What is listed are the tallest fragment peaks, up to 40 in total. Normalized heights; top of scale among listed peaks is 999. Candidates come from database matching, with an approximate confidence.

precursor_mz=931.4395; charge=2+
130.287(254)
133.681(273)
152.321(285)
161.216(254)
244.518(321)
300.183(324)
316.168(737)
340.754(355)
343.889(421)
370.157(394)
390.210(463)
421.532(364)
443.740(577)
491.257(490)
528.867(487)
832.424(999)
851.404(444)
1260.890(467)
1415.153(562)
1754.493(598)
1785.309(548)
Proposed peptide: AMLEVDDQQQNVTSQR
Posterior probability: 90%
Modifications: none; Molecular formula: C74H124N24O30S; Calculated mass: 1860.8636 Da; Mass error: +0.5 ppm; Backbone bonds with an ion: 4 of 15; Observed mass: 1860.864 Da; Order not fixed by the main ion series: A1-L3, E4-Q9, Q10-V12, S14-R16
Peak annotations:
316.17  b3
390.21  y3
491.26  y4
832.42  y7

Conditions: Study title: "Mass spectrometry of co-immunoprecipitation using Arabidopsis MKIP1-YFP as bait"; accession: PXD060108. The sample derives from Arabidopsis thaliana. Recorded for this sample: strain: Col-0; extract: anti-YFP co-immunoprecipitate. Digest: trypsin. Recorded on Q Exactive. Fragment m/z values are singly charged equivalents where a charge could be assigned, and as recorded otherwise.